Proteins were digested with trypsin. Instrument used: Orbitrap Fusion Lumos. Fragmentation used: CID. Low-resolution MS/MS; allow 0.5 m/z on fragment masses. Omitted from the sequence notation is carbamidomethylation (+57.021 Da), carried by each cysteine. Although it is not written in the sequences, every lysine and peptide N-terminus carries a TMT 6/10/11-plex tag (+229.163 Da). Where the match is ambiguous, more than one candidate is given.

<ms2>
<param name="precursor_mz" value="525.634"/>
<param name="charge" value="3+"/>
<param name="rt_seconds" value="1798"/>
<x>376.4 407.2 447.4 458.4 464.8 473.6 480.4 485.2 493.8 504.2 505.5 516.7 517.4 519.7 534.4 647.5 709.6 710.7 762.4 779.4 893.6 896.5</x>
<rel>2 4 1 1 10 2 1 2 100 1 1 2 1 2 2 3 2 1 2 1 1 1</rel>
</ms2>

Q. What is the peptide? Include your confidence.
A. RPASGDDLSAK
ID confidence: 99%

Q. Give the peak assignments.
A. b6^2 407.2, b7^2 464.8, y4 647.5, y5 762.4

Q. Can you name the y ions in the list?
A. y4 and y5.

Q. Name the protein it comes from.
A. DCN1-like protein 4 (DCUN1D4, Q92564), residues 68 to 78.

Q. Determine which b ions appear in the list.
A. b6 and b7.